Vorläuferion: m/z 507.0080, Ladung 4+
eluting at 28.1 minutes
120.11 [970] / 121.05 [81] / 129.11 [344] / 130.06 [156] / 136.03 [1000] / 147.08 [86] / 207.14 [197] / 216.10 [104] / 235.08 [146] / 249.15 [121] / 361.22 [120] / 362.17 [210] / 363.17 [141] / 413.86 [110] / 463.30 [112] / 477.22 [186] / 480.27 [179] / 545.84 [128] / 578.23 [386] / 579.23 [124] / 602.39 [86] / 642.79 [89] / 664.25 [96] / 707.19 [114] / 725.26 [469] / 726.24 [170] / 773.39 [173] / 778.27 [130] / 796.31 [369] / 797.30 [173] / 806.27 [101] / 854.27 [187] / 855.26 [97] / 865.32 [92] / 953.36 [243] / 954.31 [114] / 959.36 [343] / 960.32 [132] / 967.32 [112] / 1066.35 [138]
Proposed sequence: VGDKWYGFIYAFTDSKK, 0.99
Molecular formula: C98H137N21O26
Calculated mass: 2024.0044 Da
Precursor error: -0.7 ppm
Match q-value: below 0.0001
Source protein: Integrator complex subunit 14 (IntS14, Q9VPY0)
Protein positions: 398-414
Taxon: Drosophila melanogaster
Order not shown by the fragments: V1-G7, S15-K16
Assigned peaks: 136.03 = imm. Y, 120.11 = imm. F, 725.26 = y6, 578.23 = y5, 796.31 = y7, 129.11 = a2 or y1-H2O, 959.36 = y8, 953.36 = b8, 362.17 = y3, 477.22 = y4, 480.27 = y8^2+, 797.30 = y7 isotope, 726.24 = y6 isotope, 1066.35 = b9, 960.32 = y8 isotope, 778.27 = y7-H2O or a7, 579.23 = y5 isotope, 954.31 = b8 isotope, 707.19 = y6-H2O, 806.27 = b7, 147.08 = y1

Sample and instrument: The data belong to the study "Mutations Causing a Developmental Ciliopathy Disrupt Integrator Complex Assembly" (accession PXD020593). Organisms in this study: Drosophila melanogaster and Homo sapiens. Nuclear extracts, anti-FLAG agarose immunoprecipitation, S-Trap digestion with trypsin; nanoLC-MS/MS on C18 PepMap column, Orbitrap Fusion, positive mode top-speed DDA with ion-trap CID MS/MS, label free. Digested with trypsin. The instrument in this experiment was Orbitrap Fusion. Fragment tolerance: 0.5 m/z.